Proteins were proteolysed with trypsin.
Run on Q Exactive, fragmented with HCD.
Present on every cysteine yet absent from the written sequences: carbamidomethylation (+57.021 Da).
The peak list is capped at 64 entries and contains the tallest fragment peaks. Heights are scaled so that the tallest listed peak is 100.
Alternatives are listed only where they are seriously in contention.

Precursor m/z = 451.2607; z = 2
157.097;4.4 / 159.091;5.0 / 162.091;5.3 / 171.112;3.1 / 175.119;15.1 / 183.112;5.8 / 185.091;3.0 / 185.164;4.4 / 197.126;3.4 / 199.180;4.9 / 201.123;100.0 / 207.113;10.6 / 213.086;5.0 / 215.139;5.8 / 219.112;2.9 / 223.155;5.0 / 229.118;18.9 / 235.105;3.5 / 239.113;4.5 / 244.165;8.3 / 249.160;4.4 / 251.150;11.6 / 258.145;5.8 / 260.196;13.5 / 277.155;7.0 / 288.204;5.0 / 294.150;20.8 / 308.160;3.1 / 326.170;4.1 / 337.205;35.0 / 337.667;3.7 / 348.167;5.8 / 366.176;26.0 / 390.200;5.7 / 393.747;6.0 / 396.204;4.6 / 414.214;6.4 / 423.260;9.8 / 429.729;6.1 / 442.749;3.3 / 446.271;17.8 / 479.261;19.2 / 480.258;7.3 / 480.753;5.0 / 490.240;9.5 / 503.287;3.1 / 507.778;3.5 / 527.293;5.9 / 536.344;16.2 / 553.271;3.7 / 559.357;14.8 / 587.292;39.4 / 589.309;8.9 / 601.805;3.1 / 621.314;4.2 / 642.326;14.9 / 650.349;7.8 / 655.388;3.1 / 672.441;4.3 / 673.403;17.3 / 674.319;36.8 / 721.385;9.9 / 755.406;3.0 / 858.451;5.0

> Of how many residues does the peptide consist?
Peptide length = 7 residues.

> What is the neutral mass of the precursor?
M = (m/z − 1.00728) × 2 = 900.507 Da.

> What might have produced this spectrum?
DLHLYLK
Reliability: firm

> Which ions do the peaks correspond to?
201.123 = a2+, 223.155 = int(LH-CO), 229.118 = b2+, 249.160 = int(LY-CO), 251.150 = int(LH), 260.196 = y2+, 277.155 = int(LY), 337.205 = y5++, 348.167 = b3-H2O+, 366.176 = b3+, 393.747 = y6++, 414.214 = int(HLY), 423.260 = y3+, 442.749 = precursor-NH3++, 479.261 = b4+, 536.344 = y4+, 642.326 = b5+, 673.403 = y5+, 755.406 = b6+